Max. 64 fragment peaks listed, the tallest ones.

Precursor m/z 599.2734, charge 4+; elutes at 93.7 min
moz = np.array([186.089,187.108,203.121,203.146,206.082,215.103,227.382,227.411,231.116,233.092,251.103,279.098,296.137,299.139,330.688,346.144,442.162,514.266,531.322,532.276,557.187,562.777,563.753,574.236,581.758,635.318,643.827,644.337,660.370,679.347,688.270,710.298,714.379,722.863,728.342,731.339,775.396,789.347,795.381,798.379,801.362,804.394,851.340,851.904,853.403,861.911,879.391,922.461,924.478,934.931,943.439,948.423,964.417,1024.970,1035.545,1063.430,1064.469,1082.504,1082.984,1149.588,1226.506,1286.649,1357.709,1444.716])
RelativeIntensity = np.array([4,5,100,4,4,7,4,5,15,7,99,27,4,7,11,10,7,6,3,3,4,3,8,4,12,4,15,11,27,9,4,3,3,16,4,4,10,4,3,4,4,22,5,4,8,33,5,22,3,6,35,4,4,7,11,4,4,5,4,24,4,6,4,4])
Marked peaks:
* 531.322 = y4
* 660.370 = y5
* 330.688 = y5(2+)
* 775.396 = y6
* 922.461 = y7
* 1035.545 = y8
* 1149.588 = y9
* 1286.649 = y10
* 643.827 = y10(2+)
* 679.347 = y11(2+)
* 1444.716 = y12
* 722.863 = y12(2+)
* 804.394 = y13(2+)
* 861.911 = y14(2+)
* 943.439 = y15(2+)
* 1024.970 = y16(2+)
* 231.116 = b2
* 346.144 = b3
* 635.318 = y10-NH3(2+)
* 795.381 = y13-H2O(2+)
* 853.403 = y14-NH3(2+)
* 934.931 = y15-NH3(2+)
* 203.121 = a2
* 187.108 = internal VD-CO
* 215.103 = internal VD
* 233.092 = internal YS-H2O
* 251.103 = internal YS
* 279.098 = internal DY
* 296.137 = internal SAH
* 442.162 = internal DYY
* 514.266 = internal ERVE
* 557.187 = internal DYYD
Call: MVDYYDYSAHNIFDERVEK - 99%
Modified residues: none; Monoisotopic mass: 2393.0634 Da; Precursor error: +0.5 ppm; Cleavages seen: 14 of 18; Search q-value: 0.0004; Source protein: UDP-glucose 6-dehydrogenase (cps2K, Q9ZIH8); Species: Streptococcus pneumoniae

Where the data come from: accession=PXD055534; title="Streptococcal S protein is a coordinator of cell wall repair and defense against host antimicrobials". Species: Streptococcus pneumoniae D39. The study examines how the conserved streptococcal S protein (Ess) coordinates cell wall repair and modification in Streptococcus pneumoniae. Proteins interacting with the S protein were identified by GFP-Trap pull-down of a GFP-Ess fusion strain compared with a strain expressing GFP alone as a negative control, followed by LC-MS/MS. The enzyme used for digestion was trypsin. For these measurements the instrument was Orbitrap Exploris 480.